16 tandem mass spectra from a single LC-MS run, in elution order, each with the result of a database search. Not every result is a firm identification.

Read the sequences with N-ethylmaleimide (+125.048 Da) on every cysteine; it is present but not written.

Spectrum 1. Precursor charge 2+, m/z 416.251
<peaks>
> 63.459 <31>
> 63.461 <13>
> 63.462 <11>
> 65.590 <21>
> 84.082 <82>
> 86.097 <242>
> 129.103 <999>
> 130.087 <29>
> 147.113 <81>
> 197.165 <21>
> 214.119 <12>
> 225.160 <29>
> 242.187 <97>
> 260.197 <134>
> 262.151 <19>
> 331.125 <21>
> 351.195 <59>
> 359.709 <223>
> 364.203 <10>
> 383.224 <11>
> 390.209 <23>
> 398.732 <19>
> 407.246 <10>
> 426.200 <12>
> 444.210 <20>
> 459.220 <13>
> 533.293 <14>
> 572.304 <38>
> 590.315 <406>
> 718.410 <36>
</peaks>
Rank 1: LKGSGELK - 0.90
PTMs: none
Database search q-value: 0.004
Peak annotations: 147.113 = y1+, 260.197 = y2+, 533.293 = y5+, 590.315 = y6+, 718.410 = y7+, 359.709 = y7++, 242.187 = b2+, 572.304 = b6+, 129.103 = y1-H2O+, 130.087 = y1-NH3+, 351.195 = y7-NH3++, 225.160 = b2-NH3+, 407.246 = prec-H2O++, 331.125 = int GSGE, 84.082 = immonium K-NH3, 86.097 = immonium L/I

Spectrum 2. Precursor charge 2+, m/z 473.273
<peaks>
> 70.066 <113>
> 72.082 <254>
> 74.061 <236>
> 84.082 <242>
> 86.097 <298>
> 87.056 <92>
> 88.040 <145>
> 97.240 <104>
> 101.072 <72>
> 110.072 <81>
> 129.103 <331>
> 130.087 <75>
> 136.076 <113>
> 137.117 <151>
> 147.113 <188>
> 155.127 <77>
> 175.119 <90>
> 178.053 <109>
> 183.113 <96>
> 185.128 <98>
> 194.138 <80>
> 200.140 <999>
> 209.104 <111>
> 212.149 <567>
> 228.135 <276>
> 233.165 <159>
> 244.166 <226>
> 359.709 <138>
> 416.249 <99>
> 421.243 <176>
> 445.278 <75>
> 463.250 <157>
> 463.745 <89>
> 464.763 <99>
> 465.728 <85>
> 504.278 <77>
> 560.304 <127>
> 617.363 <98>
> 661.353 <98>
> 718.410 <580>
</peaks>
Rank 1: NITIKNDK - 0.90
PTMs: none
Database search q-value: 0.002
Peak annotations: 147.113 = y1+, 504.278 = y4+, 617.363 = y5+, 718.410 = y6+, 359.709 = y6++, 416.249 = y7++, 228.135 = b2+, 129.103 = y1-H2O+, 130.087 = y1-NH3+, 87.056 = a1+, 200.140 = a2+, 464.763 = prec-NH3++, 74.061 = immonium T, 84.082 = immonium K-NH3, 86.097 = immonium L/I, 88.040 = immonium D

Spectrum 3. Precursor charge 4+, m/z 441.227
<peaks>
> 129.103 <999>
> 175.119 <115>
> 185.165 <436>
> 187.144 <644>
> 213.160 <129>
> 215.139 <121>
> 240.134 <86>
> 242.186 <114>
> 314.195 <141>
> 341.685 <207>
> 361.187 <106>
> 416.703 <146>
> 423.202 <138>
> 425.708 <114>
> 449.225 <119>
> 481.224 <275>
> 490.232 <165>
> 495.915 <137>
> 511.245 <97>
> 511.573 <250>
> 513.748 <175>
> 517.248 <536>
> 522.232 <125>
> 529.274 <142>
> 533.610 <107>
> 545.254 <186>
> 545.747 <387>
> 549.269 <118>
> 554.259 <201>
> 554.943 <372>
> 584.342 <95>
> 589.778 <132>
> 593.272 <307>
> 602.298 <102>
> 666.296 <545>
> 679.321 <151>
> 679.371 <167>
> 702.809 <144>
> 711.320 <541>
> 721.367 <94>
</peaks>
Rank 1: VLKNEAQEEKAEM(ox)AR - 0.99
PTMs: oxidation on M13
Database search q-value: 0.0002
Peak annotations: 175.119 = y1+, 522.232 = y4+, 593.272 = y5+, 721.367 = y6+, 361.187 = y6++, 425.708 = y7++, 490.232 = y8++, 554.259 = y9++, 589.778 = y10++, 711.320 = y12++, 517.248 = y13+++, 554.943 = y14+++, 213.160 = b2+, 584.342 = b5+, 529.274 = y5-CH4SO+, 416.703 = y7-H2O++, 481.224 = y8-H2O++, 545.254 = y9-H2O++, 545.747 = y9-NH3++, 679.321 = y12-CH4SO++, 702.809 = y12-NH3++, 185.165 = a2+, 242.186 = int LK

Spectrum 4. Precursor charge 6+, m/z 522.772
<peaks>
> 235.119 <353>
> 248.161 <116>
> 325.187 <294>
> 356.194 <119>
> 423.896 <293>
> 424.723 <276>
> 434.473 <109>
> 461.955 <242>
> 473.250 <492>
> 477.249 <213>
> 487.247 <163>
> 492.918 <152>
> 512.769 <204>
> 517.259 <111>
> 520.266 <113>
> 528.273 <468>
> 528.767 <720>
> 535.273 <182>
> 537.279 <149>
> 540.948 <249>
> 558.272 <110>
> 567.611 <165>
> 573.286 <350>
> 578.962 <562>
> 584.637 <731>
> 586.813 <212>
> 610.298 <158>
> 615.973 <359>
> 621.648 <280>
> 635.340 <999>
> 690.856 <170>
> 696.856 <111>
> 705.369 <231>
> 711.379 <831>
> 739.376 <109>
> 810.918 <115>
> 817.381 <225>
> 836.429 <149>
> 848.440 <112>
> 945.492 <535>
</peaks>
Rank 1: AVAHLSEQHPKPNPNNQPVQPHPTHQTK - 0.90
PTMs: none
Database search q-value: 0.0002
Peak annotations: 248.161 = y2+, 711.379 = y6+, 356.194 = y6++, 848.440 = y7+, 424.723 = y7++, 945.492 = y8+, 473.250 = y8++, 537.279 = y9++, 586.813 = y10++, 635.340 = y11++, 423.896 = y11+++, 836.429 = b8+, 487.247 = b9++, 705.369 = b13++, 810.918 = b15++, 540.948 = b15+++, 578.962 = b16+++, 621.648 = b17+++, 528.273 = y9-H2O++, 528.767 = y9-NH3++, 690.856 = y12-NH3++, 696.856 = b13-NH3++, 235.119 = int HP, 325.187 = int QPV

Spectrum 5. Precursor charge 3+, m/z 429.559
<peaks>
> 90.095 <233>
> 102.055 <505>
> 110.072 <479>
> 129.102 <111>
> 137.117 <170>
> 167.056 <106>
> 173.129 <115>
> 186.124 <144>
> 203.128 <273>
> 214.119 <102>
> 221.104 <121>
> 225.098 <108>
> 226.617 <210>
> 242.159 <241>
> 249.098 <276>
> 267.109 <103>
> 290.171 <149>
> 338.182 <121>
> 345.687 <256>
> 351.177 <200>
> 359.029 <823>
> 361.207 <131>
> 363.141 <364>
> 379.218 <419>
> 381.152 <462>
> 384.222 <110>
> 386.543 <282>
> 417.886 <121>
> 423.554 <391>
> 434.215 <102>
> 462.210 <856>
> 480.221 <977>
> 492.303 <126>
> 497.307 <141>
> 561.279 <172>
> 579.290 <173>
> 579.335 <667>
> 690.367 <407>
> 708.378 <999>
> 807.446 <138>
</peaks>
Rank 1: no peptide assigned

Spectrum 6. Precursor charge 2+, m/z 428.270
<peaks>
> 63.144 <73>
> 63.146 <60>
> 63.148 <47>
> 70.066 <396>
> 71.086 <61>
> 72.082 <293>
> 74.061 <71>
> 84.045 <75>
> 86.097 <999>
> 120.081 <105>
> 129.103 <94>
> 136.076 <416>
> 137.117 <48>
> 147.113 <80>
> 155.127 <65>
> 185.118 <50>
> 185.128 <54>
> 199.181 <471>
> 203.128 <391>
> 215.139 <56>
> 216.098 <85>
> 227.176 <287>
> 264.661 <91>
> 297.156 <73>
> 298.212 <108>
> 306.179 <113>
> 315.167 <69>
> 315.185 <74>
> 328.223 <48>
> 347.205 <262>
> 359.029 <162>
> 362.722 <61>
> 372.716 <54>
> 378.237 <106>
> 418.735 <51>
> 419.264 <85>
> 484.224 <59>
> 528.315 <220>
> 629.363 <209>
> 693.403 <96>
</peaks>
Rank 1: unidentified

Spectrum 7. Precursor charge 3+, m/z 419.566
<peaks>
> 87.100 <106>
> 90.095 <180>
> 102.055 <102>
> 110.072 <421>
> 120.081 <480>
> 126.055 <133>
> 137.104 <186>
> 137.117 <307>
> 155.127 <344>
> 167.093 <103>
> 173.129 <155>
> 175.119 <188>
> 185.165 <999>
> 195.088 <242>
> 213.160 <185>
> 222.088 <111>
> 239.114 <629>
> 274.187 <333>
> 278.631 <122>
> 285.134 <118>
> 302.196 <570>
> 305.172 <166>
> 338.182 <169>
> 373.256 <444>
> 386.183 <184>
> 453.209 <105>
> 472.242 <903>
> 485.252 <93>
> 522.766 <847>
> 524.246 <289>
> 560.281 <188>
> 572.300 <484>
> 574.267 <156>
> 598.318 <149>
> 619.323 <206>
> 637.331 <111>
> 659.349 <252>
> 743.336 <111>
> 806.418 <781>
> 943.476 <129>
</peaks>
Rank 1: unassigned

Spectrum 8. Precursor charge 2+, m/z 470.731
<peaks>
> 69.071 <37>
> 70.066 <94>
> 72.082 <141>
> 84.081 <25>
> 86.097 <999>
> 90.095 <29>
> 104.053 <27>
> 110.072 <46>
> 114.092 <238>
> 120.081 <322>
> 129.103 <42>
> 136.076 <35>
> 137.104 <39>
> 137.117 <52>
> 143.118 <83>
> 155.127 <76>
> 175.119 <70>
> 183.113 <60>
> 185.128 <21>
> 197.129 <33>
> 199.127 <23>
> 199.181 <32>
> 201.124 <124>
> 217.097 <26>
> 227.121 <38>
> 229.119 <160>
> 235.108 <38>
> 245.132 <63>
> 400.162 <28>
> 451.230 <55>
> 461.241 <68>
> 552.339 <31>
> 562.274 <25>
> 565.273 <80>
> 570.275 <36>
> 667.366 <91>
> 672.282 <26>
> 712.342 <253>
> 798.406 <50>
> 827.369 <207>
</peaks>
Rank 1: IDFNFER - 0.85
PTMs: none
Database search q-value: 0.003
Peak annotations: 175.119 = y1+, 451.230 = y3+, 565.273 = y4+, 712.342 = y5+, 827.369 = y6+, 229.119 = b2+, 201.124 = a2+, 86.097 = immonium L/I, 120.081 = immonium F

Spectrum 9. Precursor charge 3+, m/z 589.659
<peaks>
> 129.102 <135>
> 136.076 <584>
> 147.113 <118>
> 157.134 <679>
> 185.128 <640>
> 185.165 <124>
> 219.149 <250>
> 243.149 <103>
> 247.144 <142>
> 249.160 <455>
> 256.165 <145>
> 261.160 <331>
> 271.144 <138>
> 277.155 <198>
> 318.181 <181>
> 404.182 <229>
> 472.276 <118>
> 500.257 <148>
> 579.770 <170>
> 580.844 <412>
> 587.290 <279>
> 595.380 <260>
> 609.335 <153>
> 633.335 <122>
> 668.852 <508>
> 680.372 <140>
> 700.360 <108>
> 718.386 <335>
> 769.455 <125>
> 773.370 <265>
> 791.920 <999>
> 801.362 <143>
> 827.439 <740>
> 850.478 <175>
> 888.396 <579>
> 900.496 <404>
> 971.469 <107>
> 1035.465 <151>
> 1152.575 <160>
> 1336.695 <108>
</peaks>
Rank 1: not identified

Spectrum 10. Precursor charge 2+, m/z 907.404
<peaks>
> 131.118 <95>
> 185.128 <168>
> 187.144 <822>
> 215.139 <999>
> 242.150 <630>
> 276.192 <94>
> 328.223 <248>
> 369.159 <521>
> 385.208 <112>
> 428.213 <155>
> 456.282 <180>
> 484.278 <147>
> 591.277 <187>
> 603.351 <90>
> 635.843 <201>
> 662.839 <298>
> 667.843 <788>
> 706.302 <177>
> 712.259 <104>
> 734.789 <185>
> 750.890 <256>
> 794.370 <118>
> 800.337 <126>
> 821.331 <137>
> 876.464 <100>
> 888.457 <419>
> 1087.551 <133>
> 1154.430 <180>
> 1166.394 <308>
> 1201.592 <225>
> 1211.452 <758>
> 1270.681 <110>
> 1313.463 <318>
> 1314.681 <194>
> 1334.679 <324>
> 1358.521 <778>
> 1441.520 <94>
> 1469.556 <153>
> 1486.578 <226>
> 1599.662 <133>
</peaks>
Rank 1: unassigned

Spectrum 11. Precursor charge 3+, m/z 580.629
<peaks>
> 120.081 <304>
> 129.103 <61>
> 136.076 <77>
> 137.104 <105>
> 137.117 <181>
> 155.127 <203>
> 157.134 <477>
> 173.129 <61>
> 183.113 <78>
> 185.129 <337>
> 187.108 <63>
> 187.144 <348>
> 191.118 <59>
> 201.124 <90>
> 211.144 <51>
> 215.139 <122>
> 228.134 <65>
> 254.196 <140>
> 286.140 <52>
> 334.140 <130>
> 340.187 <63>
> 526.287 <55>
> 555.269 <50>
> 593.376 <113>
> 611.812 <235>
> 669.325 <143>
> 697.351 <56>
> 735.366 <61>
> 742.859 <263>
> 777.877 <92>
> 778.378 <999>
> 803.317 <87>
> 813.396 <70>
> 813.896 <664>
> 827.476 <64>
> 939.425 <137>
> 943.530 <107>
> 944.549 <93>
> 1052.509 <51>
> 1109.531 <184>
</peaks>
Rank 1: no reliable match

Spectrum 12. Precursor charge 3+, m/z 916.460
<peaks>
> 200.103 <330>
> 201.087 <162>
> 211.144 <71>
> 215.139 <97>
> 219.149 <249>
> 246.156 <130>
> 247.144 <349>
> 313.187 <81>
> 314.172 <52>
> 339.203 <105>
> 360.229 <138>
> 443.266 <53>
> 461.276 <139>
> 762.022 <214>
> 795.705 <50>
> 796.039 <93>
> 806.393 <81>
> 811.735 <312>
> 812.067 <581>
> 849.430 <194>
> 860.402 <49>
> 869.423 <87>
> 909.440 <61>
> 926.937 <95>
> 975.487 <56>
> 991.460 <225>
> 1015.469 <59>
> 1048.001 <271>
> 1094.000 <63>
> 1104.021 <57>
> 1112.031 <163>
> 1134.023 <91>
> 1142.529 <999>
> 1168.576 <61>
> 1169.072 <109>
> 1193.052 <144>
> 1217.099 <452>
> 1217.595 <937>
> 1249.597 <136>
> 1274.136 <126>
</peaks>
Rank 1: no reliable match

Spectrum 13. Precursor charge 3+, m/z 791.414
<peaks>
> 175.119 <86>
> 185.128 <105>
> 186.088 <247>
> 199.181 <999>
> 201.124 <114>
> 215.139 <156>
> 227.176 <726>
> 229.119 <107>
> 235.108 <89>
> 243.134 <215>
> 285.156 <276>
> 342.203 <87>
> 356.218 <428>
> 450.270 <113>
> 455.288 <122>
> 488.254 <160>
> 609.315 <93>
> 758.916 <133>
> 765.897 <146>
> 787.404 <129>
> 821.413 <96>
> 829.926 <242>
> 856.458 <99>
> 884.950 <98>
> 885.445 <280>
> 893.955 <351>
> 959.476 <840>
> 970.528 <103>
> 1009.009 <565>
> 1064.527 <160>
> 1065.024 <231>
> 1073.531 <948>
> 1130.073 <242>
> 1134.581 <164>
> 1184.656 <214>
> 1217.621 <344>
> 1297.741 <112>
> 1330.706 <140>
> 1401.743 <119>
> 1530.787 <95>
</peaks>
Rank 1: unassigned

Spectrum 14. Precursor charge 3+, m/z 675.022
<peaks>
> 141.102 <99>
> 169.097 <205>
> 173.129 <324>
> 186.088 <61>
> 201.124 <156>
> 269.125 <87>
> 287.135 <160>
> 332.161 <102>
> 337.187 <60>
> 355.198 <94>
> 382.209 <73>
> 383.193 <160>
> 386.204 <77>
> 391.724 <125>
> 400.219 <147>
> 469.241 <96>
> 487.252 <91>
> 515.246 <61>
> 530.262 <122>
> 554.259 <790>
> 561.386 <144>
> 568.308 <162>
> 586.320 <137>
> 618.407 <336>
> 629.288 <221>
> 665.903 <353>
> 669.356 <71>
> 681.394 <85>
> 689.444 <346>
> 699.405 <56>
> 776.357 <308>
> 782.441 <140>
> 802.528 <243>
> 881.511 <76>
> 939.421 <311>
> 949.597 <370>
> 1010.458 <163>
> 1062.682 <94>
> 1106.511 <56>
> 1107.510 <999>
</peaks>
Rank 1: none found

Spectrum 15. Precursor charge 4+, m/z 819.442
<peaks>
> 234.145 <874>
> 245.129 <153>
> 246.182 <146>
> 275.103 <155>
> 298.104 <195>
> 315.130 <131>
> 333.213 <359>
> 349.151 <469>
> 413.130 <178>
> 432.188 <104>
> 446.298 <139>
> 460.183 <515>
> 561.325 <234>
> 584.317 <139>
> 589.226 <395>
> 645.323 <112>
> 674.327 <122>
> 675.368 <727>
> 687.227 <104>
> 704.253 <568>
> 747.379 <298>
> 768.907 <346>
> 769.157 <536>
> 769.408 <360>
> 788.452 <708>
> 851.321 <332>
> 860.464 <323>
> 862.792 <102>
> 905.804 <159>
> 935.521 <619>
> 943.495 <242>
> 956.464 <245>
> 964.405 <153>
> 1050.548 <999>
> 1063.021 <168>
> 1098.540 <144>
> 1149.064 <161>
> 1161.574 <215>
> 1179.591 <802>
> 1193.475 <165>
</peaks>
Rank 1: unidentified

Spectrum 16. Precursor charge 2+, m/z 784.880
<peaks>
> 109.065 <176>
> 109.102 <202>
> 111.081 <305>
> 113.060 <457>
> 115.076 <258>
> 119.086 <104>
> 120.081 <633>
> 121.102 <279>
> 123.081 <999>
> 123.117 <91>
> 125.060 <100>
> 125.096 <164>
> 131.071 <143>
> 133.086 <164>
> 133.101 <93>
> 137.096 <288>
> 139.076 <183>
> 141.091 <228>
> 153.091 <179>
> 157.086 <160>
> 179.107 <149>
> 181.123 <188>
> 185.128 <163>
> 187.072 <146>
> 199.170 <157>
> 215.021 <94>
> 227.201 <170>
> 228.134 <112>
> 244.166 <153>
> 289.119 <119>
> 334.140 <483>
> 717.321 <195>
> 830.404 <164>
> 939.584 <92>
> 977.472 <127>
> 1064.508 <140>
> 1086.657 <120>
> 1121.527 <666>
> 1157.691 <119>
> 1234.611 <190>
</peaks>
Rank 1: unidentified

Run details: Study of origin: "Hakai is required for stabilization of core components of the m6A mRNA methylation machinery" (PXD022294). Sampled organism(s): Drosophila melanogaster. Digestion: trypsin. The peptide ions were fragmented by HCD; the mass spectrometer was Q Exactive Plus.